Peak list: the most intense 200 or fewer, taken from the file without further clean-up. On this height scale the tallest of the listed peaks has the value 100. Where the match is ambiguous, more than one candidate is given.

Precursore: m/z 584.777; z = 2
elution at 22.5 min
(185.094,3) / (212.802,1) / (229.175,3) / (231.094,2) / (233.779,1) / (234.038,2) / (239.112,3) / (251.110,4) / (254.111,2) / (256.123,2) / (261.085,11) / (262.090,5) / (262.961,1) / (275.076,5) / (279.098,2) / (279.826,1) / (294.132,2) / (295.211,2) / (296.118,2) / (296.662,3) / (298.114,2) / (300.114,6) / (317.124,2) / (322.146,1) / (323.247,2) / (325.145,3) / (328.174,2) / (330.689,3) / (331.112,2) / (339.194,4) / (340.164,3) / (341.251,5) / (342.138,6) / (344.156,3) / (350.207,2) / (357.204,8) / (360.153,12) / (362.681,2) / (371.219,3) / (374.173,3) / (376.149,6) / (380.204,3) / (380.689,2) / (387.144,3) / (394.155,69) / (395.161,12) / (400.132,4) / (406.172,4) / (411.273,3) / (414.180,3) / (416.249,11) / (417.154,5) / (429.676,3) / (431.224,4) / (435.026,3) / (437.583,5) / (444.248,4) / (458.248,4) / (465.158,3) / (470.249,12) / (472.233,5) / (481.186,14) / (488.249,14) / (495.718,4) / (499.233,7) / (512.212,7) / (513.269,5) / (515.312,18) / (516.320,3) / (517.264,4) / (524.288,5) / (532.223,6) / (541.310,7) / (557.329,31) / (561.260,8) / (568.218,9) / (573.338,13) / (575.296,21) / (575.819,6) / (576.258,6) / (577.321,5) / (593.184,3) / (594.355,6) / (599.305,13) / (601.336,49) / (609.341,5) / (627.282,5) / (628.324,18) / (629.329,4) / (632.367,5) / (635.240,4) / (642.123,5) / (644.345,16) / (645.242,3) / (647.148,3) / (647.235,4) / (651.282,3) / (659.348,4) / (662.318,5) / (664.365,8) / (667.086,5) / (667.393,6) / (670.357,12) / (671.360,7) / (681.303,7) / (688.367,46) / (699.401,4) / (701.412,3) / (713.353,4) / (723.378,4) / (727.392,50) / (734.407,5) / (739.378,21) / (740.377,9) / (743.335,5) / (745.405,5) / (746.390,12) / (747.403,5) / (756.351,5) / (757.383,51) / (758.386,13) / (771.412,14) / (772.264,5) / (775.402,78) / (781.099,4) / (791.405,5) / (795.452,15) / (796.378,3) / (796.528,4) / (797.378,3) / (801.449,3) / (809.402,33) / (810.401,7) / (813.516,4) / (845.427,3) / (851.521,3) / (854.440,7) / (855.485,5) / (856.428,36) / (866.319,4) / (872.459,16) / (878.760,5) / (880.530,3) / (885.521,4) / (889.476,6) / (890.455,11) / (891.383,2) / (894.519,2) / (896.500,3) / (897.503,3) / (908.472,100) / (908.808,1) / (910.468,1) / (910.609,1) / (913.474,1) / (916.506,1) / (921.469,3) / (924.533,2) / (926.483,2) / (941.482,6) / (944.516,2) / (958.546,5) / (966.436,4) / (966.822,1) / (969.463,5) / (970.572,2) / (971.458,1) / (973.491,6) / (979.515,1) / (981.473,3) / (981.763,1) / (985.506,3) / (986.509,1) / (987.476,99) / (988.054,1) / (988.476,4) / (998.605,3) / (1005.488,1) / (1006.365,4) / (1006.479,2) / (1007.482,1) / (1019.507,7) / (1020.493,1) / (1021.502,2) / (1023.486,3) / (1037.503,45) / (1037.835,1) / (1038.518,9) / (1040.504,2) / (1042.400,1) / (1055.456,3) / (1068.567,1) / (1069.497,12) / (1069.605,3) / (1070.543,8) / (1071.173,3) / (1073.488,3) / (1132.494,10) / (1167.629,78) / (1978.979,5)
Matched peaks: 394.155: y3; 481.186: y4; 568.218: y5; 681.303: y6; 809.402: y7; 908.472: y8; 1037.503: y9; 261.085: b2; 360.153: b3; 488.249: b4; 601.336: b5; 688.367: b6; 775.402: b7; 872.459: b8; 987.476: b9; 279.098: y2-H2O; 376.149: y3-H2O; 791.405: y7-H2O; 890.455: y8-H2O; 1019.507: y9-H2O; 1020.493: y9-NH3; 342.138: b3-H2O; 470.249: b4-H2O; 670.357: b6-H2O; 757.383: b7-H2O; 854.440: b8-H2O; 969.463: b9-H2O; 573.338: a5; 747.403: a7; 576.258: prec-NH3^2+; 185.094: int(SP); 300.114: int(SPD); 339.194: int(EVK-H2O); 341.251: int(VKI); 357.204: int(EVK); 387.144: int(SSPD); 416.249: int(KISS); 395.161: y3 M+1; 671.360: b6-H2O M+1; 758.386: b7-H2O M+1; 810.401: y7 M+1; 988.476: b9 M+1; 1038.518: y9 M+1
Shortlist:
#1 MEVKISSPDY - 0.99
Mods: none
Formula: C51H81N11O18S
Monoisotopic mass: 1167.5482 Da
Bond coverage: 9 of 9
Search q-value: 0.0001
Source protein: 6-phosphofructo-2-kinase/fructose-2,6-bisphosphatase 3 (PFKFB3, Q16875)
Protein positions: 166-175
Observed mass: 1167.539 Da
Stretches of unproven order: none

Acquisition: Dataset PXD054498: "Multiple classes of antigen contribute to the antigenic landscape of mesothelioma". Source organism: Homo sapiens. Sample conditions: material: pleural effusion cells; clinical group: epithelioid malignant pleural mesothelioma; extract: HLA class I peptides (W6/32 immunoprecipitation). Peptides analyzed as is, no protease digest. Instrument = Bruker Daltonics timsTOF series.